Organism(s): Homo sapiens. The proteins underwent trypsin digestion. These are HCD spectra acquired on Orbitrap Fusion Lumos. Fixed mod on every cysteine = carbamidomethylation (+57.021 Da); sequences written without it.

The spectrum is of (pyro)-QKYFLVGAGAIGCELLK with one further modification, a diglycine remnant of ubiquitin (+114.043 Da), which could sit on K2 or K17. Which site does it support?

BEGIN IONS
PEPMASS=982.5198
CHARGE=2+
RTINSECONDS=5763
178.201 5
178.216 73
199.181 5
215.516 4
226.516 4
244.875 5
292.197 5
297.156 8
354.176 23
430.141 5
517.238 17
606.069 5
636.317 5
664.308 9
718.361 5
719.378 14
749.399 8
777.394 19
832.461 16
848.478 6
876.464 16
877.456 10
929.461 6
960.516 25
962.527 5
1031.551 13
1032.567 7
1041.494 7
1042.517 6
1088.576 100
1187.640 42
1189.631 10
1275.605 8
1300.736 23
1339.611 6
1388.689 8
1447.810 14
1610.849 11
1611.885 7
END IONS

So it is K2: (pyro)-QK(gg)YFLVGAGAIGCELLK. ion(s): y9 at 960.516, y11 at 1088.576 and y12 at 1187.640 | fits: K2 | does not fit: K17.

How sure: 99%
Fragment annotation:
* 354.176 = b2
* 517.238 = b3
* 636.317 = a4
* 664.308 = b4
* 719.378 = y6
* 749.399 = a5
* 777.394 = b5
* 832.461 = y7
* 876.464 = b6
* 960.516 = y9
* 1031.551 = y10
* 1088.576 = y11
* 1187.640 = y12
* 1300.736 = y13
* 1447.810 = y14
* 1610.849 = y15